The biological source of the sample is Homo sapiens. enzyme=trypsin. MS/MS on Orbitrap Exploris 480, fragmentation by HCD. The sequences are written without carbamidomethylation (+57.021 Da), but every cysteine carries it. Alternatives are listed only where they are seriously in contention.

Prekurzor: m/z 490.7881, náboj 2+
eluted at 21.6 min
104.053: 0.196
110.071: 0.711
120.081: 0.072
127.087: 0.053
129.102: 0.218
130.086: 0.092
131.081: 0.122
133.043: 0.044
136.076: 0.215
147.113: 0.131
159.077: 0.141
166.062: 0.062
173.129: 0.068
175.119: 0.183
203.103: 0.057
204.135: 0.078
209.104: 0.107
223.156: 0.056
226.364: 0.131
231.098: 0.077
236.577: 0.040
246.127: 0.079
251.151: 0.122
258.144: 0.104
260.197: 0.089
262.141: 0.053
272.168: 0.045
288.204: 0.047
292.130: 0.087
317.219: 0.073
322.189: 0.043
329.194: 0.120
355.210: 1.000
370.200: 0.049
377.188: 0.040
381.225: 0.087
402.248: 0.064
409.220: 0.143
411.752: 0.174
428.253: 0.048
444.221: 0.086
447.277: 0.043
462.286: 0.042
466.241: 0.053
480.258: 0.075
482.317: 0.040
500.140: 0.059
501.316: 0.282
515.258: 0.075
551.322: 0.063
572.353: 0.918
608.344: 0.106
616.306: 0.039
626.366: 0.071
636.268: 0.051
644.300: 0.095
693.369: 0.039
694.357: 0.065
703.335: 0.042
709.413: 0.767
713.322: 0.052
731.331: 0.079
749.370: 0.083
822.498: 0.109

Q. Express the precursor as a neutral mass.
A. Subtract 1.00728 from the m/z and multiply the result by 2: 979.562 Da.

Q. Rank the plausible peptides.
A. SAIHAVNLR
Reliability: confident
Next best: none

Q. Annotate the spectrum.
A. y1 175.119 | y2 288.204 | y3 402.248 | y4 501.316 | y5 572.353 | y6 709.413 | y6^2 355.210 | y7 822.498 | y7^2 411.752 | b2 159.077 | b4 409.220 | b5 480.258 | b7 693.369 | a2 131.081 | a4 381.225 | int(HA) 209.104 | int(IH-CO) 223.156 | int(IH) 251.151 | int(AIH) 322.189 | immonium H 110.071

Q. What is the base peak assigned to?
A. The ion at m/z 355.210 is y6^2, corresponding to the last 6 residues (HAVNLR), charge 2+.

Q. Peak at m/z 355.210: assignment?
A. The peak at m/z 355.210 belongs to y6^2, i.e. the last 6 residues (HAVNLR), charge 2+.

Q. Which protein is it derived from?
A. Protein flightless-1 homolog (FLII, Q13045), residues 561 to 569.